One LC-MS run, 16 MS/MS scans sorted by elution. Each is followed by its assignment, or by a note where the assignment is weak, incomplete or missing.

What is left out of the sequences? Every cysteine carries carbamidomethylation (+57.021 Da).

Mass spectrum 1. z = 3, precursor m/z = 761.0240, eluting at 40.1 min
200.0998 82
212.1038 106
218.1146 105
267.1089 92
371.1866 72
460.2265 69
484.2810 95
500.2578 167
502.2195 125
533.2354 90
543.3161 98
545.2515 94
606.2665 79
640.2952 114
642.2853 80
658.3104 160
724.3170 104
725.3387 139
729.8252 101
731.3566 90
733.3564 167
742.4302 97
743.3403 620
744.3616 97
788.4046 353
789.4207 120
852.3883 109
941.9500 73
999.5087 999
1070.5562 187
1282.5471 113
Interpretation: EHASIDAQSGSQAPNPSTATSPK - probable
Calculated mass: 2280.0618 Da
Cleavages seen: 6 of 22
Measured neutral mass: 2280.050 Da
Order taken from the database: E1-H2, A3-A7, S9-Q12, P14-N15, P16-K23
Peak assignments:
200.0998 82 ?
212.1038 106 PN internal
218.1146 105 ?
267.1089 92 b2
371.1866 72 ?
460.2265 69 ?
484.2810 95 ?
500.2578 167 y10++
502.2195 125 ?
533.2354 90 b11-H2O++
543.3161 98 ?
545.2515 94 PSTATS internal
606.2665 79 b12++
640.2952 114 ?
642.2853 80 ?
658.3104 160 ?
724.3170 104 b7
725.3387 139 ?
729.8252 101 ?
731.3566 90 ?
733.3564 167 ?
742.4302 97 ?
743.3403 620 ?
744.3616 97 ?
788.4046 353 y8
789.4207 120 ?
852.3883 109 b8
941.9500 73 ?
999.5087 999 y10
1070.5562 187 y11
1282.5471 113 b13

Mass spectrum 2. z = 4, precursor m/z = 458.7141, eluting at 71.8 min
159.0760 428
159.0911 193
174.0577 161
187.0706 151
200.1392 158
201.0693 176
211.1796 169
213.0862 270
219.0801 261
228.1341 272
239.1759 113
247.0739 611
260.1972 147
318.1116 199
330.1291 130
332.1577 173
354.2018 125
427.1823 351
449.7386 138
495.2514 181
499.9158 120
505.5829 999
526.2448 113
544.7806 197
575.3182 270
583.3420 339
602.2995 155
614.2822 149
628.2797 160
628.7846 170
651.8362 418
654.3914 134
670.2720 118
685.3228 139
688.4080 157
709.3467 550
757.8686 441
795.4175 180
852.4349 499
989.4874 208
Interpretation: MDAPDVDVHGPDWHLK - confident
Calculated mass: 1830.8359 Da
Cleavages seen: 11 of 15
Measured neutral mass: 1830.827 Da
Order taken from the database: M1-D2, P11-D12, W13-H14, L15-K16
Peak assignments:
159.0760 428 DA-CO internal
159.0911 193 immonium W
174.0577 161 ?
187.0706 151 DA internal
200.1392 158 ?
201.0693 176 ?
211.1796 169 ?
213.0862 270 PD internal
219.0801 261 a2
228.1341 272 ?
239.1759 113 ?
247.0739 611 b2
260.1972 147 y2
318.1116 199 b3
330.1291 130 DVD internal
332.1577 173 ?
354.2018 125 ?
427.1823 351 PDVD internal
449.7386 138 ?
495.2514 181 y8++
499.9158 120 ?
505.5829 999 y13+++
526.2448 113 ?
544.7806 197 y9++
575.3182 270 ?
583.3420 339 y4
602.2995 155 y10++
614.2822 149 ?
628.2797 160 ?
628.7846 170 ?
651.8362 418 y11++
654.3914 134 ?
670.2720 118 ?
685.3228 139 ?
688.4080 157 ?
709.3467 550 y12++
757.8686 441 y13++
795.4175 180 y6
852.4349 499 y7
989.4874 208 y8

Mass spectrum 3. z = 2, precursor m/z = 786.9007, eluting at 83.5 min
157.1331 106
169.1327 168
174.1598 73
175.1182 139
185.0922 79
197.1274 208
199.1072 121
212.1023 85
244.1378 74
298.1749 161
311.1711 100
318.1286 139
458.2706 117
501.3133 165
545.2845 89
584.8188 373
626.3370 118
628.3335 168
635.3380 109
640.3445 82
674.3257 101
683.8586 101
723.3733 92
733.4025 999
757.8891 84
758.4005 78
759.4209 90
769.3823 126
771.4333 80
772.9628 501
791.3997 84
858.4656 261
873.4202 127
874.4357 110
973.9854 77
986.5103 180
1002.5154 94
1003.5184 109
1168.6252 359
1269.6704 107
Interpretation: LDNMLLAEGVSGPEK - possible
Measured neutral mass: 1571.787 Da
Peak assignments:
157.1331 106 ?
169.1327 168 ?
174.1598 73 ?
175.1182 139 ?
185.0922 79 ?
197.1274 208 ?
199.1072 121 ?
212.1023 85 ?
244.1378 74 ?
298.1749 161 ?
311.1711 100 ?
318.1286 139 ?
458.2706 117 ?
501.3133 165 ?
545.2845 89 ?
584.8188 373 ?
626.3370 118 ?
628.3335 168 ?
635.3380 109 ?
640.3445 82 ?
674.3257 101 ?
683.8586 101 ?
723.3733 92 ?
733.4025 999 ?
757.8891 84 ?
758.4005 78 ?
759.4209 90 ?
769.3823 126 ?
771.4333 80 ?
772.9628 501 ?
791.3997 84 ?
858.4656 261 ?
873.4202 127 y9
874.4357 110 ?
973.9854 77 ?
986.5103 180 y10
1002.5154 94 ?
1003.5184 109 ?
1168.6252 359 ?
1269.6704 107 ?

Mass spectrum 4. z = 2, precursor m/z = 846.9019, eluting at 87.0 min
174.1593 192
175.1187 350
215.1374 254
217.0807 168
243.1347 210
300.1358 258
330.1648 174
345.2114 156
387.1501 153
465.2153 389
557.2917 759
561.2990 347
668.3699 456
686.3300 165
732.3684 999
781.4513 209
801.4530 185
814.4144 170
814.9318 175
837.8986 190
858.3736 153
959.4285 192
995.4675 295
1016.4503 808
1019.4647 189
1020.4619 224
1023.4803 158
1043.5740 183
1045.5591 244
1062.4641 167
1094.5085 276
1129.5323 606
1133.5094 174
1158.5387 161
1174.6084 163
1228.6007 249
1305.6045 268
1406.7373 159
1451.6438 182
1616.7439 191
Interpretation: VSMFVLGTGDEPPSEK - probable
Calculated mass: 1691.8076 Da
Cleavages seen: 7 of 15
Measured neutral mass: 1691.789 Da
Order taken from the database: V1-F4, G9-D10, P12-K16
Peak assignments:
174.1593 192 ?
175.1187 350 ?
215.1374 254 ?
217.0807 168 ?
243.1347 210 ?
300.1358 258 b3-H2O
330.1648 174 ?
345.2114 156 ?
387.1501 153 ?
465.2153 389 b4
557.2917 759 y5
561.2990 347 ?
668.3699 456 ?
686.3300 165 y6
732.3684 999 ?
781.4513 209 ?
801.4530 185 ?
814.4144 170 ?
814.9318 175 ?
837.8986 190 prec-H2O++
858.3736 153 y8
959.4285 192 y9
995.4675 295 ?
1016.4503 808 y10
1019.4647 189 ?
1020.4619 224 ?
1023.4803 158 ?
1043.5740 183 ?
1045.5591 244 ?
1062.4641 167 ?
1094.5085 276 ?
1129.5323 606 y11
1133.5094 174 ?
1158.5387 161 ?
1174.6084 163 ?
1228.6007 249 y12
1305.6045 268 ?
1406.7373 159 ?
1451.6438 182 ?
1616.7439 191 ?

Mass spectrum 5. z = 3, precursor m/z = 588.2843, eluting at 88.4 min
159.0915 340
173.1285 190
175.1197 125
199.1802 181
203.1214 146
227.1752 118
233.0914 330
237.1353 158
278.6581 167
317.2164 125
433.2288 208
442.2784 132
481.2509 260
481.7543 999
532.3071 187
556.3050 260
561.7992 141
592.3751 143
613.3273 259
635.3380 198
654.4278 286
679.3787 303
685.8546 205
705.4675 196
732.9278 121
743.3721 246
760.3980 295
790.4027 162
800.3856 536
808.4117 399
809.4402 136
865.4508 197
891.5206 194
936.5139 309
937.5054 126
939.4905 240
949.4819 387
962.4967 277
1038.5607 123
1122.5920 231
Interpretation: YNDTFWKEFGTNIK - confident
Calculated mass: 1761.8362 Da
Cleavages seen: 9 of 13
Protein: Endoplasmin (Hsp90b1, G3HQM6)
Location: 480-493
Taxon: Cricetulus griseus
Measured neutral mass: 1761.831 Da
Order taken from the database: G10-K14
Peak assignments:
159.0915 340 immonium W
173.1285 190 ?
175.1197 125 ?
199.1802 181 ?
203.1214 146 ?
227.1752 118 ?
233.0914 330 ?
237.1353 158 ?
278.6581 167 ?
317.2164 125 ?
433.2288 208 ?
442.2784 132 ?
481.2509 260 ?
481.7543 999 ?
532.3071 187 y5
556.3050 260 ?
561.7992 141 y9++
592.3751 143 ?
613.3273 259 ?
635.3380 198 y10++
654.4278 286 ?
679.3787 303 y6
685.8546 205 y11++
705.4675 196 ?
732.9278 121 ?
743.3721 246 y12++
760.3980 295 ?
790.4027 162 y7-H2O
800.3856 536 y13++
808.4117 399 y7
809.4402 136 ?
865.4508 197 ?
891.5206 194 ?
936.5139 309 y8
937.5054 126 ?
939.4905 240 ?
949.4819 387 ?
962.4967 277 ?
1038.5607 123 ?
1122.5920 231 y9

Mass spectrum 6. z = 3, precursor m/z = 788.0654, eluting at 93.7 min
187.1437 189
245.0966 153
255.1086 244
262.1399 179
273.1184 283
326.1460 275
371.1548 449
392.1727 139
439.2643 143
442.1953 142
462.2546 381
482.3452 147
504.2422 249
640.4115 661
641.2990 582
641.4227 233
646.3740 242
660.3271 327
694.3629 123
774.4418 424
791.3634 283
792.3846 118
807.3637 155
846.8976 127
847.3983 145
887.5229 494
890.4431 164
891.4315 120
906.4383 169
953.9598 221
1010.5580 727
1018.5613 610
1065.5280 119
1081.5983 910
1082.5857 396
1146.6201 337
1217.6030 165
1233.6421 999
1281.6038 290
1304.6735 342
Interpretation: RVIISAPSADAPMFVM[Oxidation]GVNQDK - possible; RVIISAPSADAPM[Oxidation]FVMGVNQDK - unlikely
Localization is not certain.
Measured neutral mass: 2361.174 Da
Peak assignments (first sequence):
187.1437 189 ?
245.0966 153 ?
255.1086 244 ?
262.1399 179 y2
273.1184 283 ?
326.1460 275 ?
371.1548 449 PSAD internal
392.1727 139 ?
439.2643 143 b9-H2O++
442.1953 142 PSADA internal
462.2546 381 ?
482.3452 147 b4
504.2422 249 y4
640.4115 661 b6
641.2990 582 y11++
641.4227 233 ?
646.3740 242 ?
660.3271 327 y6
694.3629 123 ?
774.4418 424 ?
791.3634 283 ?
792.3846 118 ?
807.3637 155 y7
846.8976 127 ?
847.3983 145 ?
887.5229 494 ?
890.4431 164 ?
891.4315 120 ?
906.4383 169 y8
953.9598 221 ?
1010.5580 727 b10
1018.5613 610 ?
1065.5280 119 ?
1081.5983 910 b11
1082.5857 396 ?
1146.6201 337 ?
1217.6030 165 y11-CH4SO
1233.6421 999 ?
1281.6038 290 y11
1304.6735 342 ?

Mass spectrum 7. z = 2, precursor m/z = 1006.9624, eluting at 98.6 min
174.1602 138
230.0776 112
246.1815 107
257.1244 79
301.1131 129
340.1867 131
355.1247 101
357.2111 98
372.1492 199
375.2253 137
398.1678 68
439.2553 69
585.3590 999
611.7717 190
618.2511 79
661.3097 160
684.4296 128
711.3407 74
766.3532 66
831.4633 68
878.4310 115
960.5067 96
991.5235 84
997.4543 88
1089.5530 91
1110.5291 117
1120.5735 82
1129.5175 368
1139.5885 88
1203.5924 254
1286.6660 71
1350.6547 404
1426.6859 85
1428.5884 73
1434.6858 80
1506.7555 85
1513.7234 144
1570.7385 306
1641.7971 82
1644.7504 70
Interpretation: AANDAGYFNEEM[Oxidation]VPIEVK - confident
Calculated mass: 2011.9197 Da
Cleavages seen: 13 of 17
Measured neutral mass: 2011.910 Da
Order taken from the database: A1-N3, P14-I15, V17-K18
Peak assignments:
174.1602 138 ?
230.0776 112 ND internal
246.1815 107 y2
257.1244 79 b3
301.1131 129 AND internal
340.1867 131 PIE internal
355.1247 101 b4-NH3
357.2111 98 y3-H2O
372.1492 199 b4
375.2253 137 y3
398.1678 68 ?
439.2553 69 VPIE internal
585.3590 999 y5
611.7717 190 ?
618.2511 79 ?
661.3097 160 ?
684.4296 128 y6
711.3407 74 ?
766.3532 66 ?
831.4633 68 y7
878.4310 115 ?
960.5067 96 y8
991.5235 84 ?
997.4543 88 ?
1089.5530 91 y9
1110.5291 117 ?
1120.5735 82 ?
1129.5175 368 ?
1139.5885 88 y10-CH4SO
1203.5924 254 y10
1286.6660 71 y11-CH4SO
1350.6547 404 y11
1426.6859 85 ?
1428.5884 73 b13
1434.6858 80 ?
1506.7555 85 y13-CH4SO
1513.7234 144 y12
1570.7385 306 y13
1641.7971 82 y14
1644.7504 70 ?

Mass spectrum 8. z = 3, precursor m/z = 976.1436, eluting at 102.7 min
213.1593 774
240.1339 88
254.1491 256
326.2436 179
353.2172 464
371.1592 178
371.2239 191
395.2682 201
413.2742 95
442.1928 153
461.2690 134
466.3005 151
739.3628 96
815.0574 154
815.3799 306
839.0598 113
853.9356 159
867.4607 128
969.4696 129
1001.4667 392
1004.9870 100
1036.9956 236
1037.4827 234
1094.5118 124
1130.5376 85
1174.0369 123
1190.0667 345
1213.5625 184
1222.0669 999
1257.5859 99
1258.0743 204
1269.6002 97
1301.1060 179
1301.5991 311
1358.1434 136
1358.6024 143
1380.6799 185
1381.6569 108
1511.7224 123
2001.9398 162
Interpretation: VIISAPSADAPM[Oxidation]FVMGVNQDKYDNSLK - likely; VIISAPSADAPMFVM[Oxidation]GVNQDKYDNSLK - unlikely
Localization is not certain.
Measured neutral mass: 2925.409 Da
Peak assignments (first sequence):
213.1593 774 b2
240.1339 88 ?
254.1491 256 ?
326.2436 179 b3
353.2172 464 ?
371.1592 178 PSAD internal
371.2239 191 ?
395.2682 201 b4-H2O
413.2742 95 b4
442.1928 153 PSADA internal
461.2690 134 y4
466.3005 151 b5-H2O
739.3628 96 y6
815.0574 154 ?
815.3799 306 ?
839.0598 113 ?
853.9356 159 ?
867.4607 128 y7
969.4696 129 y17-CH4SO++
1001.4667 392 y17++
1004.9870 100 y18-CH4SO++
1036.9956 236 y18++
1037.4827 234 ?
1094.5118 124 y19++
1130.5376 85 ?
1174.0369 123 ?
1190.0667 345 y22-CH4SO++
1213.5625 184 y22-NH3++
1222.0669 999 y22++
1257.5859 99 y23++
1258.0743 204 ?
1269.6002 97 ?
1301.1060 179 y24++
1301.5991 311 y24++ isotope
1358.1434 136 ?
1358.6024 143 ?
1380.6799 185 y12
1381.6569 108 b26-H2O++
1511.7224 123 y13
2001.9398 162 y17

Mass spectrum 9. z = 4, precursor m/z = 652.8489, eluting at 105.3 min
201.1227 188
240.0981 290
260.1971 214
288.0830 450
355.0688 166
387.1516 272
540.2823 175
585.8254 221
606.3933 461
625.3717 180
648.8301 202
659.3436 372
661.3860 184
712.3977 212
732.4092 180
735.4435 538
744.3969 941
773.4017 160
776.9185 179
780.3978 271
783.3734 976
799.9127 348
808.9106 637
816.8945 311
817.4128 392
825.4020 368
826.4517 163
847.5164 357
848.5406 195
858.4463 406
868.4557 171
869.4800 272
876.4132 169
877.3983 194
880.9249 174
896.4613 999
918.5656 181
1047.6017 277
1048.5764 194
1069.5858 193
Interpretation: IIHNNFGIVEGLMTTVHAITATQK - possible
Measured neutral mass: 2607.366 Da
Peak assignments:
201.1227 188 ?
240.0981 290 ?
260.1971 214 ?
288.0830 450 ?
355.0688 166 ?
387.1516 272 ?
540.2823 175 ?
585.8254 221 y11++
606.3933 461 ?
625.3717 180 ?
648.8301 202 ?
659.3436 372 ?
661.3860 184 y6
712.3977 212 ?
732.4092 180 ?
735.4435 538 ?
744.3969 941 ?
773.4017 160 ?
776.9185 179 ?
780.3978 271 ?
783.3734 976 ?
799.9127 348 ?
808.9106 637 ?
816.8945 311 ?
817.4128 392 ?
825.4020 368 ?
826.4517 163 ?
847.5164 357 ?
848.5406 195 ?
858.4463 406 ?
868.4557 171 ?
869.4800 272 y8
876.4132 169 ?
877.3983 194 ?
880.9249 174 ?
896.4613 999 ?
918.5656 181 ?
1047.6017 277 ?
1048.5764 194 ?
1069.5858 193 y10

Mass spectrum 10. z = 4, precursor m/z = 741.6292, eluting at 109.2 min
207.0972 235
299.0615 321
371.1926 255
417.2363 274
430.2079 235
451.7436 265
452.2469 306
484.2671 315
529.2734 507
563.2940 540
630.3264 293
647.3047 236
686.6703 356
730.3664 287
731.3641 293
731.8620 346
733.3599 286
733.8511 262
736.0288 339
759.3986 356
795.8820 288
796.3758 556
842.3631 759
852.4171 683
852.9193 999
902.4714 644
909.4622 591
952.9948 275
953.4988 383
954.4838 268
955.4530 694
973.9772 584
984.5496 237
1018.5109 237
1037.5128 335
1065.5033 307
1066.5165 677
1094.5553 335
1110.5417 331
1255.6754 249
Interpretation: QSTSFLLLQEILESDGKGDPNKPSGFR - probable
Calculated mass: 2962.5036 Da
Cleavages seen: 7 of 26
Measured neutral mass: 2962.488 Da
Order taken from the database: Q1-L8, Q9-I11, S14-D15, G16-D19, P20-K22, P23-R27
Peak assignments:
207.0972 235 ?
299.0615 321 ?
371.1926 255 LQE internal
417.2363 274 ?
430.2079 235 ?
451.7436 265 y8++
452.2469 306 ?
484.2671 315 ?
529.2734 507 ?
563.2940 540 y5
630.3264 293 y12++
647.3047 236 b6-NH3
686.6703 356 ?
730.3664 287 ?
731.3641 293 y14++
731.8620 346 y14++ isotope
733.3599 286 ?
733.8511 262 ?
736.0288 339 ?
759.3986 356 b7-H2O
795.8820 288 y15++
796.3758 556 ?
842.3631 759 ?
852.4171 683 y16++
852.9193 999 y16++ isotope
902.4714 644 y8
909.4622 591 ?
952.9948 275 ?
953.4988 383 ?
954.4838 268 ?
955.4530 694 ?
973.9772 584 ?
984.5496 237 ?
1018.5109 237 ?
1037.5128 335 y19++
1065.5033 307 ?
1066.5165 677 ?
1094.5553 335 ?
1110.5417 331 ?
1255.6754 249 ?

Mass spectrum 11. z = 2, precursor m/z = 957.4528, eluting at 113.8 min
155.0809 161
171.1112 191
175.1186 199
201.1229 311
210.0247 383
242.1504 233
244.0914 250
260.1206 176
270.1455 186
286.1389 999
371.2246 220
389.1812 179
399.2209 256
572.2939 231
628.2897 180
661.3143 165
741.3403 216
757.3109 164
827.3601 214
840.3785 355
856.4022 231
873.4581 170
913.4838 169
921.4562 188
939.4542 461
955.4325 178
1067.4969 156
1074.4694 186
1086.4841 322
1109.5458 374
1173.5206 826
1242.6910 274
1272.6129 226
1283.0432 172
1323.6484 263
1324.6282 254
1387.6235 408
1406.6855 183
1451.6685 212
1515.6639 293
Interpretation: GIDIQDVSM[Oxidation]VVNYDMAK - likely; GIDIQDVSMVVNYDM[Oxidation]AK - unlikely
Localization is not certain.
Protein: Probable ATP-dependent RNA helicase DDX23 (Ddx23, G3I6K0)
Location: 726-742
Taxon: Cricetulus griseus
Measured neutral mass: 1912.891 Da
Peak assignments (first sequence):
155.0809 161 ?
171.1112 191 b2
175.1186 199 ?
201.1229 311 y2-NH3
210.0247 383 ?
242.1504 233 IQ internal
244.0914 250 QD internal
260.1206 176 ?
270.1455 186 ?
286.1389 999 b3
371.2246 220 a4
389.1812 179 ?
399.2209 256 b4
572.2939 231 ?
628.2897 180 y11-NH3++
661.3143 165 ?
741.3403 216 ?
757.3109 164 ?
827.3601 214 ?
840.3785 355 y7
856.4022 231 ?
873.4581 170 ?
913.4838 169 ?
921.4562 188 y8-H2O
939.4542 461 y8
955.4325 178 ?
1067.4969 156 ?
1074.4694 186 ?
1086.4841 322 y9
1109.5458 374 ?
1173.5206 826 y10
1242.6910 274 ?
1272.6129 226 y11
1283.0432 172 ?
1323.6484 263 ?
1324.6282 254 ?
1387.6235 408 y12
1406.6855 183 ?
1451.6685 212 y13-CH4SO
1515.6639 293 y13

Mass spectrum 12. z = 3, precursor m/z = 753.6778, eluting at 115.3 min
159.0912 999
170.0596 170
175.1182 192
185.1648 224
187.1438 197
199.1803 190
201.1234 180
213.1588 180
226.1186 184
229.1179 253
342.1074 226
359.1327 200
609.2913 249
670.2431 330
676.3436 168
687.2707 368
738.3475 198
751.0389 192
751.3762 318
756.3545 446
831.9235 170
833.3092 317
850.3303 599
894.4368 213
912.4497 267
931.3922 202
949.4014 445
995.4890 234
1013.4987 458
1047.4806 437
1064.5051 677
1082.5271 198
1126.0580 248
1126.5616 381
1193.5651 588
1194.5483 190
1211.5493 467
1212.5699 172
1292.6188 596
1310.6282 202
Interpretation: WGDAGAEYVVESTGVLTTM[Oxidation]EK - probable
Calculated mass: 2258.0413 Da
Cleavages seen: 8 of 20
Measured neutral mass: 2258.012 Da
Order taken from the database: W1-D3, A4-E7, G14-K21
Peak assignments:
159.0912 999 immonium W
170.0596 170 ?
175.1182 192 ?
185.1648 224 ?
187.1438 197 ?
199.1803 190 ?
201.1234 180 ?
213.1588 180 ?
226.1186 184 ?
229.1179 253 ?
342.1074 226 ?
359.1327 200 b3
609.2913 249 ?
670.2431 330 ?
676.3436 168 ?
687.2707 368 b7
738.3475 198 ?
751.0389 192 ?
751.3762 318 ?
756.3545 446 ?
831.9235 170 ?
833.3092 317 ?
850.3303 599 b8
894.4368 213 y8
912.4497 267 ?
931.3922 202 b9-H2O
949.4014 445 b9
995.4890 234 y9
1013.4987 458 ?
1047.4806 437 ?
1064.5051 677 y10-H2O
1082.5271 198 y10
1126.0580 248 ?
1126.5616 381 ?
1193.5651 588 y11-H2O
1194.5483 190 y11-NH3
1211.5493 467 y11
1212.5699 172 ?
1292.6188 596 y12-H2O
1310.6282 202 y12

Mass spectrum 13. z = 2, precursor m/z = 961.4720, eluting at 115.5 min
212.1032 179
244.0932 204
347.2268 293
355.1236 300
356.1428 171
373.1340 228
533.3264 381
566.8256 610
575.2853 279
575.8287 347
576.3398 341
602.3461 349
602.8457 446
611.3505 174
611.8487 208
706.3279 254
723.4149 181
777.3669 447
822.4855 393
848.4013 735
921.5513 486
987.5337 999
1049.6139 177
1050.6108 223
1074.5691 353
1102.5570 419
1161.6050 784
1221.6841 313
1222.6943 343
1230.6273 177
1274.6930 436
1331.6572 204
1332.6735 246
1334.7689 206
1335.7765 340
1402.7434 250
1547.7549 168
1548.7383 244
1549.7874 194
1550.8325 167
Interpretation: EDQFQLSLLAAMGNTQR - confident
Calculated mass: 1920.9364 Da
Cleavages seen: 9 of 16
Measured neutral mass: 1920.929 Da
Order taken from the database: E1-Q3, G13-R17
Peak assignments:
212.1032 179 ?
244.0932 204 ?
347.2268 293 ?
355.1236 300 b3-H2O
356.1428 171 ?
373.1340 228 b3
533.3264 381 ?
566.8256 610 ?
575.2853 279 y5
575.8287 347 ?
576.3398 341 ?
602.3461 349 ?
602.8457 446 ?
611.3505 174 ?
611.8487 208 ?
706.3279 254 y6
723.4149 181 ?
777.3669 447 y7
822.4855 393 ?
848.4013 735 y8
921.5513 486 ?
987.5337 999 ?
1049.6139 177 ?
1050.6108 223 ?
1074.5691 353 y10
1102.5570 419 ?
1161.6050 784 y11
1221.6841 313 ?
1222.6943 343 ?
1230.6273 177 ?
1274.6930 436 y12
1331.6572 204 ?
1332.6735 246 ?
1334.7689 206 ?
1335.7765 340 ?
1402.7434 250 y13
1547.7549 168 ?
1548.7383 244 ?
1549.7874 194 ?
1550.8325 167 ?
Likely also present: RPLIDQVVQTALSETQDPEEVSVTVK, 3+, precursor 961.18. Ions: 347.2268 = y3 | 533.3264 = y5 | 723.4149 = b6 | 822.4855 = b7 | 921.5513 = b8 | 987.5337 = y9 | 1049.6139 = b9 | 1102.5570 = y10 | 1221.6841 = b11 | 1331.6572 = y12 | 1334.7689 = b12

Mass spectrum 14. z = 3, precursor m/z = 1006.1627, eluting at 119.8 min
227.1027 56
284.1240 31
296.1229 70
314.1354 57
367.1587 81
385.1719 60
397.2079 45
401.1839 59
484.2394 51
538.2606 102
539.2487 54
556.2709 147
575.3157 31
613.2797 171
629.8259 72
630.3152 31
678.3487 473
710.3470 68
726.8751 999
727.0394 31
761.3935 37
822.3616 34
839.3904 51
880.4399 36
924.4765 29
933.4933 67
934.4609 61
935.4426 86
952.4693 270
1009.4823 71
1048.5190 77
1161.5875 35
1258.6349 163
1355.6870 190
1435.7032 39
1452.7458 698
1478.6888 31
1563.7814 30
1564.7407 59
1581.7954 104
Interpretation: ELQNAPDAIPESAVEPPPLDTAWVEATR - probable
Calculated mass: 3015.4825 Da
Cleavages seen: 12 of 27
Measured neutral mass: 3015.466 Da
Order taken from the database: E1-A5, P6-A8, P10-V14, T21-A22, V24-R28
Peak assignments:
227.1027 56 PE internal
284.1240 31 APD internal
296.1229 70 PES-H2O internal
314.1354 57 PES internal
367.1587 81 ?
385.1719 60 PESA internal
397.2079 45 PDAI internal
401.1839 59 ?
484.2394 51 PESAV internal
538.2606 102 b5-H2O
539.2487 54 b5-NH3
556.2709 147 b5
575.3157 31 y5
613.2797 171 PESAVE internal
629.8259 72 y11++
630.3152 31 ?
678.3487 473 y12++
710.3470 68 ?
726.8751 999 y13++
727.0394 31 ?
761.3935 37 y6
822.3616 34 b8-NH3
839.3904 51 b8
880.4399 36 ?
924.4765 29 a9
933.4933 67 y8
934.4609 61 b9-H2O
935.4426 86 b9-NH3
952.4693 270 b9
1009.4823 71 ?
1048.5190 77 y9
1161.5875 35 y10
1258.6349 163 y11
1355.6870 190 y12
1435.7032 39 b14
1452.7458 698 y13
1478.6888 31 ?
1563.7814 30 y14-H2O
1564.7407 59 b15
1581.7954 104 y14

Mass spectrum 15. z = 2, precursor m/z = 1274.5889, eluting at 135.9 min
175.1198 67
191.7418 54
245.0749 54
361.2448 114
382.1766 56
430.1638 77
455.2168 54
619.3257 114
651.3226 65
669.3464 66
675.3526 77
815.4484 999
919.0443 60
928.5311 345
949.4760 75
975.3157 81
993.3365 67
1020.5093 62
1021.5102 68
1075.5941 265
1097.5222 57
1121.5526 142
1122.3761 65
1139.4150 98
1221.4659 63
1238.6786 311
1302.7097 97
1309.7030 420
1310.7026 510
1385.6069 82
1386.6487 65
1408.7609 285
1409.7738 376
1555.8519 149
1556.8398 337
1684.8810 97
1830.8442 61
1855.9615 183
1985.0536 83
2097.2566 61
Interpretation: none found
Measured neutral mass: 2547.163 Da

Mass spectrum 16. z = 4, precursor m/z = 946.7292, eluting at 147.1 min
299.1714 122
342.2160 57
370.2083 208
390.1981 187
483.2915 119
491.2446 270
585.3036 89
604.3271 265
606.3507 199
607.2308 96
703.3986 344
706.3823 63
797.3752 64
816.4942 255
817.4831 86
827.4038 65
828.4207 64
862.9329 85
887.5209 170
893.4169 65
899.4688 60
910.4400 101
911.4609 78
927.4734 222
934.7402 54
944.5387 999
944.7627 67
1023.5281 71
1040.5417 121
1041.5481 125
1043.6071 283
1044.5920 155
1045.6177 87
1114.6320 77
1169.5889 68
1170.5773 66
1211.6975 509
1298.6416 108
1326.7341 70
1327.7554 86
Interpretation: ALNALCNGLIEELNQALETFENDPAVGAIVLTGGEK - confident
Calculated mass: 3782.9037 Da
Cleavages seen: 17 of 35
Measured neutral mass: 3782.888 Da
Order taken from the database: A1-N3, C6-L9, L13-N22, A28-I29, G33-K36
Peak assignments:
299.1714 122 b3
342.2160 57 a4
370.2083 208 b4
390.1981 187 y4
483.2915 119 b5
491.2446 270 y5
585.3036 89 ?
604.3271 265 y6
606.3507 199 y13++
607.2308 96 ?
703.3986 344 y7
706.3823 63 ?
797.3752 64 ?
816.4942 255 ?
817.4831 86 ?
827.4038 65 ?
828.4207 64 ?
862.9329 85 ?
887.5209 170 y9
893.4169 65 ?
899.4688 60 ?
910.4400 101 b9-NH3
911.4609 78 ?
927.4734 222 b9
934.7402 54 ?
944.5387 999 y10
944.7627 67 ?
1023.5281 71 b10-NH3
1040.5417 121 b10
1041.5481 125 b10 isotope
1043.6071 283 y11
1044.5920 155 ?
1045.6177 87 ?
1114.6320 77 y12
1169.5889 68 b11
1170.5773 66 ?
1211.6975 509 y13
1298.6416 108 b12
1326.7341 70 y14
1327.7554 86 ?

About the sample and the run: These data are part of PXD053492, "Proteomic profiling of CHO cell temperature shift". Sample source (organism): Cricetulus griseus. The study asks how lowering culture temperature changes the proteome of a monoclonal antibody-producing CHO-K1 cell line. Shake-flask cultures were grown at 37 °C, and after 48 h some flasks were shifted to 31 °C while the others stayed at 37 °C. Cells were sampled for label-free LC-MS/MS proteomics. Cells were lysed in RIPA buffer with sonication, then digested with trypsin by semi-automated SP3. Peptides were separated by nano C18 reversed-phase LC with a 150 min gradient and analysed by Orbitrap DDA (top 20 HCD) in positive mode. Conditions of this sample: strain: CHO-K1 (monoclonal antibody producing); material: cells; medium: SFM-II; treatment: temperature shift to 31 °C. Digestion was done with trypsin. Fragmentation was carried out by HCD, with Orbitrap Eclipse as the instrument.